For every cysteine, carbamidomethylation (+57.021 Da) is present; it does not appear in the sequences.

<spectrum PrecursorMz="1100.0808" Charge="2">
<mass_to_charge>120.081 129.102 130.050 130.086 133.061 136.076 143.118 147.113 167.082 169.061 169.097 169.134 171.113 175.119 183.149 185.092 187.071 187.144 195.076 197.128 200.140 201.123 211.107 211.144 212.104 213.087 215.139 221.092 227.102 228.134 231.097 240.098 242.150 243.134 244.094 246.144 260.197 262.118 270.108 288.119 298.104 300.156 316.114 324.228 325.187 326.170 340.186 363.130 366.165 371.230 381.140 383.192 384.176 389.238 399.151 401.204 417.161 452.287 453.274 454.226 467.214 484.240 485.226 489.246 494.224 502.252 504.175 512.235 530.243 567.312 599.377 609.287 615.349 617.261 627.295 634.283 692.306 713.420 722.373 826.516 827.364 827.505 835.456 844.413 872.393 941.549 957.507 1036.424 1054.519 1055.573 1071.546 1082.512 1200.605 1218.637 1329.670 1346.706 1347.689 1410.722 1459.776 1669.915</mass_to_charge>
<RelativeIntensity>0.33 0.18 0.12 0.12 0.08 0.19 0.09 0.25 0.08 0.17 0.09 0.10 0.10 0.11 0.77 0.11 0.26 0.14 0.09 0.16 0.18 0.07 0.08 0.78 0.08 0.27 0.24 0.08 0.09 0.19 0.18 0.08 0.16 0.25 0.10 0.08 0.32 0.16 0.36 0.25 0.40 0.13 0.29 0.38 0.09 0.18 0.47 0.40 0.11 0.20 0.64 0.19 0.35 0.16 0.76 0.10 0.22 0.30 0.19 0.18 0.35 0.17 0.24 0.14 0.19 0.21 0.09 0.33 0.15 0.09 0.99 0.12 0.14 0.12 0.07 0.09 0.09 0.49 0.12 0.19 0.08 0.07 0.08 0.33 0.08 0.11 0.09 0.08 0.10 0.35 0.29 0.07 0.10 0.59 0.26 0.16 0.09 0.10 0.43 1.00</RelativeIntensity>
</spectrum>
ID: EGETLPLLQYNDINPLEIK (confidence 99%)
Molecular formula: C99H159N23O33
Calculated monoisotopic mass: 2198.1471 Da
Mass error: -0.0 ppm
Matched intensity: 65%
Cleavages seen: 14 of 18
Protein's organism: Spodoptera frugiperda
Precursor neutral mass: 2198.147 Da
Assigned peaks: 129.102 [y_1-H2O], 130.086 [y_1-NH3], 136.076 [Y immonium], 147.113 [y_1], 169.061 [b_2-H2O], 183.149 [internal LP-CO], 187.071 [b_2], 187.144 [internal TL-CO], 197.128 [internal TL-H2O], 200.140 [internal IN-CO], 211.144 [internal LP], 212.104 [internal NP], 213.087 [internal ET-H2O], 215.139 [internal TL], 228.134 [internal IN], 231.097 [internal ET], 242.150 [internal LQ], 243.134 [internal LE], 260.197 [y_2], 288.119 [a_3], 298.104 [b_3-H2O], 316.114 [b_3], 324.228 [internal LPL], 325.187 [internal INP], 340.186 [internal PLE], 371.230 [y_3-H2O], 389.238 [y_3], 399.151 [b_4-H2O], 401.204 [internal GETL], 417.161 [b_4], 452.287 [internal PLLQ], 453.274 [internal PLEI], 454.226 [internal NPLE], 502.252 [a_5], 512.235 [b_5-H2O], 530.243 [b_5], 599.377 [y_5], 609.287 [b_6-H2O], 615.349 [internal PLLQY], 627.295 [b_6], 713.420 [y_6], 722.373 [b_7-H2O], 835.456 [y_14++], 1055.573 [y_9], 1218.637 [y_10], 1329.670 [y_11-NH3], 1346.706 [y_11], 1459.776 [y_12], 1669.915 [y_14]

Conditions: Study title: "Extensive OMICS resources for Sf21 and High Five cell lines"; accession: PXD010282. The study covers Spodoptera frugiperda and Trichoplusia ni. Sample details: strain: Sf21; material: cells; extract: tryptic peptides, high pH reversed-phase prefractionated; method: MaxQuant Andromeda peak list, HCD FTMS. Peptides were produced with trypsin as the protease. These are deconvoluted peaks, so an ion of higher charge, the precursor included, can appear at its 1+ m/z.